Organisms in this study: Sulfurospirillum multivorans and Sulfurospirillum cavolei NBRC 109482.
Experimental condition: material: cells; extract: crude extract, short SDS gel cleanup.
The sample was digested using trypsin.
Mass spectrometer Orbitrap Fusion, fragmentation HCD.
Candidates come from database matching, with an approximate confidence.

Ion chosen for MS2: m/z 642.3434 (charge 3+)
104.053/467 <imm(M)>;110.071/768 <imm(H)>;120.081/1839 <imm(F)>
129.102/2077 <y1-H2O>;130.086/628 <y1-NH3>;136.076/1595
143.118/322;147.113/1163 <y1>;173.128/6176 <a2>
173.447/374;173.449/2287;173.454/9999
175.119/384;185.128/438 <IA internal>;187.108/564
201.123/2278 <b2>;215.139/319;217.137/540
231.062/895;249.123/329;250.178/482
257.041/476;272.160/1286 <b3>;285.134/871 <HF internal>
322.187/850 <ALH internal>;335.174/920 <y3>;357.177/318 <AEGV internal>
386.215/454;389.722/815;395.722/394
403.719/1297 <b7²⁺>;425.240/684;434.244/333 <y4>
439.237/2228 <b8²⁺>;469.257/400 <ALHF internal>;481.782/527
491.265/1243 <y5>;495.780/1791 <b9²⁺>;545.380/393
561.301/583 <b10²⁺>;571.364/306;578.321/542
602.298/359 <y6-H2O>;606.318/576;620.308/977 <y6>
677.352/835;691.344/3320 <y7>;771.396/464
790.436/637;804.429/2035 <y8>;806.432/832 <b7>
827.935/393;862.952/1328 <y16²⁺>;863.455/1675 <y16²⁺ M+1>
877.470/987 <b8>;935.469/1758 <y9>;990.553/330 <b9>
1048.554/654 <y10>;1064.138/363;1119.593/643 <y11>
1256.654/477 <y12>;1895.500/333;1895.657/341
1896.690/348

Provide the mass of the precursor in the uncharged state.
The calculation (m/z − 1.00728) × 3 returns 1924.008 Da.

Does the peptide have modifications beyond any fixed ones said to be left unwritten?
Nope.

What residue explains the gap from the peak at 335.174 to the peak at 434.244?
The separation is 99.070, consistent with valine (V) at residue mass 99.068.

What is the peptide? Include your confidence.
SIALHFHALMIAEGVGMK (confidence 0.99)

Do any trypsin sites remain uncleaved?
Zero missed sites.

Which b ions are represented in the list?
b2, b3, b7, b8, b9 and b10.